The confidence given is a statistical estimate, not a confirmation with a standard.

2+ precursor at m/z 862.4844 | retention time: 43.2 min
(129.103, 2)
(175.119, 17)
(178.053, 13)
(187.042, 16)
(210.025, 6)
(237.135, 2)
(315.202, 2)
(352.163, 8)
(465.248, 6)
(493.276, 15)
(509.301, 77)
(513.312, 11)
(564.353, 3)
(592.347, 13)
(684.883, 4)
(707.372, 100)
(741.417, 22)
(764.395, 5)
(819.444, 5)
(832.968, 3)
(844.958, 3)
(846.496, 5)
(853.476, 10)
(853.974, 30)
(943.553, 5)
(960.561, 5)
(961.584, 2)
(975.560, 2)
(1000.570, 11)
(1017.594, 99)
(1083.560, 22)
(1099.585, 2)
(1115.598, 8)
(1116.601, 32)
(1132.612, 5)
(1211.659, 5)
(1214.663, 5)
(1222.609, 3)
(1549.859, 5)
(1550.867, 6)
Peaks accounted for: 175.119 [y1], 513.312 [y4], 960.561 [y8], 1017.594 [y9], 509.301 [y9^2], 1132.612 [y10], 684.883 [y12^2], 741.417 [y13^2], 493.276 [b4], 592.347 [b5], 707.372 [b6], 764.395 [b7], 1211.659 [b11], 1549.859 [b14], 846.496 [y7-NH3], 943.553 [y8-NH3], 1000.570 [y9-NH3], 1115.598 [y10-NH3], 1214.663 [y11-NH3], 564.353 [a5], 853.476 [parent-H2O^2], 853.974 [parent-NH3^2], 237.135 [HV internal], 352.163 [HVD internal], 465.248 [LHVD internal], 1550.867 [b14 isotope]
Interpretation: LELHVDGPPPRPQLR
Match confidence: near certain, 99%
PTMs: none; Elemental formula: C77H126N24O21; Mass error: +0.8 ppm; Species: Homo sapiens; Precursor neutral mass: 1722.954 Da; Residues whose order the peaks leave open: L1-E2, P8-R11, P12-L14

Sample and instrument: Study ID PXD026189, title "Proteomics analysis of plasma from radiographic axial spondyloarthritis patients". Species of origin: Homo sapiens. Proteolysis: trypsin. Measurements were performed with Q Exactive HF as the instrument.